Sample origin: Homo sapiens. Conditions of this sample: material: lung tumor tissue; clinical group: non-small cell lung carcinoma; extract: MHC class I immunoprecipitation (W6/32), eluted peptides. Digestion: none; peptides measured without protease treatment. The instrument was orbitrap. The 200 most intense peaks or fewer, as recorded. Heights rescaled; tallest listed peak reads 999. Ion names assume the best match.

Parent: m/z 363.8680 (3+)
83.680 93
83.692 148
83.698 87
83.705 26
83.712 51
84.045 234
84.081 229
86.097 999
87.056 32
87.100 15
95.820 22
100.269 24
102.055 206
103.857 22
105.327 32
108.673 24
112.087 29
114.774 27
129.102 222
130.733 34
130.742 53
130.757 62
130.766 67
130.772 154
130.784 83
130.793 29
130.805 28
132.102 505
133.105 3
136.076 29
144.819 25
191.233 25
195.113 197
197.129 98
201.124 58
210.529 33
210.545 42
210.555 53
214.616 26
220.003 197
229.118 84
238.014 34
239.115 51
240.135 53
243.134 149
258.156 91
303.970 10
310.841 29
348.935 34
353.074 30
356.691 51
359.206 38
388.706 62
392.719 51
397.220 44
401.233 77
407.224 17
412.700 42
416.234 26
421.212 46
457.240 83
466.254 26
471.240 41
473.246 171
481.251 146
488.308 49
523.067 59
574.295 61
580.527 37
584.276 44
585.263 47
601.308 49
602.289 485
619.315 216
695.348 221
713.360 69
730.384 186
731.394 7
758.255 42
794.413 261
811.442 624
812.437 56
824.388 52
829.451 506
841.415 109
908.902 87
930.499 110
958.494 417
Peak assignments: 84.045: immonium E-H2O, 84.081: immonium K-NH3, 86.097: immonium L/I, 87.056: immonium N, 87.100: immonium L/I+i, 102.055: immonium E, 112.087: immonium R-NH3, 132.102: y1, 133.105: y1+i, 201.124: int VE-CO, 229.118: int VE, 243.134: y2-H2O, 258.156: b2, 356.691: b6-H2O^2, 359.206: b3, 471.240: b8-NH3^2, 473.246: b4, 488.308: y4, 574.295: a5, 584.276: b5-H2O, 585.263: b5-NH3, 602.289: b5, 713.360: b6-NH3, 730.384: b6, 731.394: b6+i, 811.442: b7-H2O, 829.451: b7, 930.499: a8, 958.494: b8
Candidate: TRTNEKVEL (99%)
Precursor mass error: -0.4 ppm
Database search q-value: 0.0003